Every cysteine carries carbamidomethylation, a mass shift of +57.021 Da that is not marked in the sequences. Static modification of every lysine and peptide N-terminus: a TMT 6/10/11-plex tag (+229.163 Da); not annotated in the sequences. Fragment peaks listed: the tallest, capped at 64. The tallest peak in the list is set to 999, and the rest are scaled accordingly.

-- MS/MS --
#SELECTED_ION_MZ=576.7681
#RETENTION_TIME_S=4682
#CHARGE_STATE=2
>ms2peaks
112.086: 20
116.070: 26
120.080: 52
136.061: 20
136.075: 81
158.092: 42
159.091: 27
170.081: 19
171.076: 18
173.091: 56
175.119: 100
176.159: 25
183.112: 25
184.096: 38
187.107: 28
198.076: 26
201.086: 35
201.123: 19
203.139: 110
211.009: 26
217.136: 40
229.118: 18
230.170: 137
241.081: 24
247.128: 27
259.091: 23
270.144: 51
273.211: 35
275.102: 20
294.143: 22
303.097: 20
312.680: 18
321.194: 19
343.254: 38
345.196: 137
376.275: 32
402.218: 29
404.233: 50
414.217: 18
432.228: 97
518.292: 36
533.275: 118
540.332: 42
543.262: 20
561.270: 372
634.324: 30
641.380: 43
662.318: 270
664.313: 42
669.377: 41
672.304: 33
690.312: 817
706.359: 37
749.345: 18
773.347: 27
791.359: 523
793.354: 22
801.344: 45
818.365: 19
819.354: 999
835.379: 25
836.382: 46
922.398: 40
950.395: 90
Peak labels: 203.14 [y2+] | 230.17 [whole tag] | 241.08 [int(EE-H2O)] | 259.09 [int(EE)] | 345.20 [b1+] | 404.23 [a2+] | 414.22 [b2-H2O+] | 432.23 [b2+] | 533.28 [a3+] | 543.26 [b3-H2O+] | 561.27 [b3+] | 662.32 [a4+] | 672.30 [b4-H2O+] | 690.31 [b4+] | 791.36 [a5+] | 801.34 [b5-H2O+] | 819.35 [b5+] | 922.40 [a6+] | 950.40 [b6+]
Top candidate: DSEEEMLA 0.98
Modified residues: only the fixed ones | Bond coverage: 6 of 7 | Protein's organism: Homo sapiens | Order taken from the database: L7-A8

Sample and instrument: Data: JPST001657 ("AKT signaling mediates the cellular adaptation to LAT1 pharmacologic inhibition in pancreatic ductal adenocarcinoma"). In terms of species, the sample is from Homo sapiens. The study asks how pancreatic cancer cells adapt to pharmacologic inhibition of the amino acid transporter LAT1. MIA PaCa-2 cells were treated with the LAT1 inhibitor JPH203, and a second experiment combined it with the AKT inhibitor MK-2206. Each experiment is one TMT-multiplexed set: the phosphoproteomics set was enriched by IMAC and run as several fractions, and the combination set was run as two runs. Conditions of this sample: strain: MIA PaCa-2; material: cells. The enzyme used for digestion was trypsin. Note that the instrument was Q Exactive.